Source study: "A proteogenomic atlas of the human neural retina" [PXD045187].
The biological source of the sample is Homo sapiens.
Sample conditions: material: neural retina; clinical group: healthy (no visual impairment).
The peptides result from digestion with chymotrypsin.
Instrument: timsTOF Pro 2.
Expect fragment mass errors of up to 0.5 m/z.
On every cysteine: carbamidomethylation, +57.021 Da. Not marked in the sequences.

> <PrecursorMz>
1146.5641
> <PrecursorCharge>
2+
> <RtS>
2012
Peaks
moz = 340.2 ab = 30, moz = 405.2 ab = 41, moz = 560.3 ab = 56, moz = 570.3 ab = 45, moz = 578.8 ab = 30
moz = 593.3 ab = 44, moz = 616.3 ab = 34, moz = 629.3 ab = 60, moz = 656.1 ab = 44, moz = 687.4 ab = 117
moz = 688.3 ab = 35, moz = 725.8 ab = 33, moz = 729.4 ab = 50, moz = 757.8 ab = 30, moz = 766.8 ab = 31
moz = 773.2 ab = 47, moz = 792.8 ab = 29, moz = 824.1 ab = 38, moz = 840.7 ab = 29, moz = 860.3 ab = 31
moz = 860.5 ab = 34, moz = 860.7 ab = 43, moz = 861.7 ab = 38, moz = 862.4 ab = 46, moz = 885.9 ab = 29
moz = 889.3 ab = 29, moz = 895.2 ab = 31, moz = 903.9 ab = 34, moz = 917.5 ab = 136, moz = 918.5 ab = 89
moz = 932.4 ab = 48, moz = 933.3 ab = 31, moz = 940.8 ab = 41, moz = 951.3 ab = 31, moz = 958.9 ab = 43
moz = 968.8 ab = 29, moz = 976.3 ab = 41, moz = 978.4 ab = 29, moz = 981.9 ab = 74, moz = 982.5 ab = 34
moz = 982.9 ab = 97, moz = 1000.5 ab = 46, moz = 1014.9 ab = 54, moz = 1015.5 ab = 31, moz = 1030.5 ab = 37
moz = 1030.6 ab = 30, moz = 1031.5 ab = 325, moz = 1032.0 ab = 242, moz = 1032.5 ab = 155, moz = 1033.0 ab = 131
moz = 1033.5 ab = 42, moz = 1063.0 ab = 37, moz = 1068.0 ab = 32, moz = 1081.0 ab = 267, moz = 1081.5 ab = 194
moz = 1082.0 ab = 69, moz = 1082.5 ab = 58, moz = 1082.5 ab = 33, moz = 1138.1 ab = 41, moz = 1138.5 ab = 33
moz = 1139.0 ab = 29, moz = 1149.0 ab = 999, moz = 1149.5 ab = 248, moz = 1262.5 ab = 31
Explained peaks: y9+ at 860.5; y10+ at 917.5; y11+ at 1030.5; b5+ at 560.3; b11+ at 1262.5; b9-H2O+ at 1000.5; y20++ or b20++ at 1031.5; y21++ or b21++ at 1081.0; y10+ isotope at 918.5
Best hit: MVELSKSQDDEIGDGTTGVVVL
Confidence in the match: 90%
Could also be: none close
Modifications: none
Calculated monoisotopic mass: 2291.1203 Da
Error: -2.9 ppm
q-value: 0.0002
Taxon: Homo sapiens